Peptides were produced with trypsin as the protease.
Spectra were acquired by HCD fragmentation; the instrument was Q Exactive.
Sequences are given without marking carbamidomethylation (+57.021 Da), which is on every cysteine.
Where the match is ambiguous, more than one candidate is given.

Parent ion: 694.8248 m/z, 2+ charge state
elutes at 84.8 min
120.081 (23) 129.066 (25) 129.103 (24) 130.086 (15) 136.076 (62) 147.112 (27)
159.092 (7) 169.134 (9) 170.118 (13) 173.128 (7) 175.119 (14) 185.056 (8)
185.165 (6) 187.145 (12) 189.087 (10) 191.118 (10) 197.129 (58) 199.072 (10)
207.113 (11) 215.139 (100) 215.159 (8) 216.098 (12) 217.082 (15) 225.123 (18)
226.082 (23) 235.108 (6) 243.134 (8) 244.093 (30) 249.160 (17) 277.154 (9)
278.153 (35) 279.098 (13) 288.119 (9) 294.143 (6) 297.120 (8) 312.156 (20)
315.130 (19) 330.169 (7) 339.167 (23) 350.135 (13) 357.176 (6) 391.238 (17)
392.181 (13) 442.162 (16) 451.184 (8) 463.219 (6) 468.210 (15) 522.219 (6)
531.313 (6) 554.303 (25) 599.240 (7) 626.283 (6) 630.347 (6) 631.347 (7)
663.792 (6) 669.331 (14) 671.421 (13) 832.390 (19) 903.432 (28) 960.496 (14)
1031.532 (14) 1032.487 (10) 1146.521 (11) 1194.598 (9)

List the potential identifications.
EINEAYDYLMK
Confidence: high
Runners-up: nothing close

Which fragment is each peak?
215.14 a2 | 136.08 imm(Y) | 278.15 y2 | 244.09 int NE | 903.43 y7 | 147.11 y1 | 554.30 y4 | 129.10 y1-H2O | 226.08 int NE-H2O | 339.17 b3-H2O | 832.39 y6 | 315.13 int NEA | 225.12 b2-H2O | 391.24 y3 | 249.16 int YL-CO | 442.16 int YDY | 468.21 b4-H2O | 130.09 y1-NH3 | 669.33 y5 | 279.10 int YD | 392.18 int DYL | 350.14 int AYD | 216.10 int NE-CO | 1146.52 y9 | 207.11 int AY-CO | 1032.49 y8 | 277.15 int YL | 297.12 int NEA-H2O | 243.13 b2 | 357.18 b3 | 235.11 int AY

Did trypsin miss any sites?
Count: 0.

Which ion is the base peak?
The peak at m/z 215.139 is the ion a2, which here means the first 2 residues (EI), charge 1+, minus CO.

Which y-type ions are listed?
y1, y2, y3, y4, y5, y6, y7, y8 and y9.

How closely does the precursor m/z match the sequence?
Referenced to the computed m/z of 694.8238, the error is +1.5 ppm.